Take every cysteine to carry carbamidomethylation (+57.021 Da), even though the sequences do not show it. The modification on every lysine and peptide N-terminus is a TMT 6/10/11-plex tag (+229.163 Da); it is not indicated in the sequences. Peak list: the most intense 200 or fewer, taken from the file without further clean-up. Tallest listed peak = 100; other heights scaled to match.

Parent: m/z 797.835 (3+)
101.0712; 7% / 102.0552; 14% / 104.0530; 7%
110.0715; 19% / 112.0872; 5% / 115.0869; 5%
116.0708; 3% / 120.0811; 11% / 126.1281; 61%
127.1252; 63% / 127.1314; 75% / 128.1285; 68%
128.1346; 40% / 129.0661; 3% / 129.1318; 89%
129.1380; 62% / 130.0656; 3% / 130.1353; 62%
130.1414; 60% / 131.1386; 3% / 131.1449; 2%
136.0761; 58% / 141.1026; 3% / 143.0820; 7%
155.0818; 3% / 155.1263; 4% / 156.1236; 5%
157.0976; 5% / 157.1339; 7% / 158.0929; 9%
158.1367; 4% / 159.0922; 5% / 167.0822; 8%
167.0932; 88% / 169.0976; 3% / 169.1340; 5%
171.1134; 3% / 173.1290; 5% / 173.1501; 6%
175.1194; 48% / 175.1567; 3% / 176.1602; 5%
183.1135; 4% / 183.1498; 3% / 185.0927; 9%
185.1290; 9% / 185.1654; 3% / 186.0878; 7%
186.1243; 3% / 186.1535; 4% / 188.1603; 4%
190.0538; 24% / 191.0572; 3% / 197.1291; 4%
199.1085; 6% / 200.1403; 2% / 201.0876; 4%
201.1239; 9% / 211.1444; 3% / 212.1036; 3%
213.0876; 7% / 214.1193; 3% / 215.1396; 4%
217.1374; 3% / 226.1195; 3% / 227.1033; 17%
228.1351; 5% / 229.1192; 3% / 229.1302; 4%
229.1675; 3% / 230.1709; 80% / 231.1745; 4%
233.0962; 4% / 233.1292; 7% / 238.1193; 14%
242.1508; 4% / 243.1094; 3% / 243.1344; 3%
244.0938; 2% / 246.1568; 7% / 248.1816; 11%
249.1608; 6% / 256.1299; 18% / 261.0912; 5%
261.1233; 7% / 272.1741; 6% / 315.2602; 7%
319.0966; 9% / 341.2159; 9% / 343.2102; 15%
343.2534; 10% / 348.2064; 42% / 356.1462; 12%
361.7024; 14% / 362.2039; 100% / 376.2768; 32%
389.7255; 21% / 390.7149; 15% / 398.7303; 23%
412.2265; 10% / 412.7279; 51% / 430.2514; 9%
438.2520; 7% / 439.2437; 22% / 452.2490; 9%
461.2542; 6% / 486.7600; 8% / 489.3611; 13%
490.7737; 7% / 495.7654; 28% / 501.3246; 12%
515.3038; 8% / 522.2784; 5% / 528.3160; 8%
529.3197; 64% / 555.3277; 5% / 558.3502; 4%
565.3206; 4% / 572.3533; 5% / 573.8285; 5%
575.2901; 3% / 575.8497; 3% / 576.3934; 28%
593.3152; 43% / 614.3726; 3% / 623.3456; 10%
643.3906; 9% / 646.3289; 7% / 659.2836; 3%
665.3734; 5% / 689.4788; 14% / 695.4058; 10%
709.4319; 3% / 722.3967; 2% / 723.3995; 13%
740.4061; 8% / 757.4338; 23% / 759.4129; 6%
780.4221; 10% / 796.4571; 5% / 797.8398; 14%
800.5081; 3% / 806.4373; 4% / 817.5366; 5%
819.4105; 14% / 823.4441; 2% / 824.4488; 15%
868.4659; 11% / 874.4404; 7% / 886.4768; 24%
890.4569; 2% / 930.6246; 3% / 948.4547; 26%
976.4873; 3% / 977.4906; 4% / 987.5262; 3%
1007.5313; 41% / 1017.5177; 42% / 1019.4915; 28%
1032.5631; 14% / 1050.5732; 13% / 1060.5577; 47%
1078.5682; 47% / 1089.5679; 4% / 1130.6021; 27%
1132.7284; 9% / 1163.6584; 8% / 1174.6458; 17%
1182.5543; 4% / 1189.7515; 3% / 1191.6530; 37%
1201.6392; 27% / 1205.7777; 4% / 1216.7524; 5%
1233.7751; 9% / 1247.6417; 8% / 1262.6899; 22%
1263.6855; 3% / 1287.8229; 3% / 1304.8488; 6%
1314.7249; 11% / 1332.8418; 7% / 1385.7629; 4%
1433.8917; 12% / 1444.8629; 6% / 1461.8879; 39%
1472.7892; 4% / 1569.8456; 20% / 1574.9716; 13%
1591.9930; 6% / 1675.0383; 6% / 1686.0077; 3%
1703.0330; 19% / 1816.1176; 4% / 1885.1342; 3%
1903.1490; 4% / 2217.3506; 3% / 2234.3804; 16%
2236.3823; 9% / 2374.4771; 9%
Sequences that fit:
1. RKFLETVELQISLK: 0.90
Modified residues: only the fixed ones
Backbone bonds with an ion: 9 of 13
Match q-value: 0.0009
Protein: Large ribosomal subunit protein uL1 (RPL10A, P62906)
Observed mass: 2390.483 Da
Explained peaks:
reporter: 129.1318
whole tag: 230.1709
reporter: 127.1314
reporter: 128.1285
reporter: 127.1252
reporter: 129.1380
reporter: 130.1353
reporter: 126.1281
reporter: 130.1414
reporter: 128.1346
b8: 1461.8879
y1: 376.2768
y3: 576.3934
b10: 1703.0330
E immonium: 102.0552
p+++: 797.8398
y4: 689.4788
b9: 1574.9716
y2: 489.3611
a8: 1433.8917
F immonium: 120.0811
b6: 1233.7751
b5: 1132.7284
b7: 1332.8418
Q immonium: 101.0712
b8-NH3: 1444.8629
a7: 1304.8488
a10: 1675.0383
R-NH3 immonium: 112.0872
y5: 817.5366
b6-NH3: 1216.7524
a6: 1205.7777
b5-NH3++: 558.3502
whole tag M+1: 231.1745
b12: 1903.1490
b11: 1816.1176
y5-NH3: 800.5081
y6: 930.6246
b12-H2O: 1885.1342
reporter: 131.1386
b10-NH3: 1686.0077
reporter: 131.1449

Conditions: The sample under study is from Homo sapiens. Conditions of this sample: strain: iPSC line with NKX2-1 GFP and SFTPC tdTomato reporters; material: iPSC-derived alveolar epithelial type 2 cells; genotype: doxycycline-inducible KRAS G12D in AAVS1; extract: whole proteome; tmt mix: doxycycline vs vehicle. Proteins were cut into peptides with trypsin. Analysis was carried out on Q Exactive HF-X. Peaks come from MaxQuant's processed lists, in which most multiply charged fragments are given as 1+.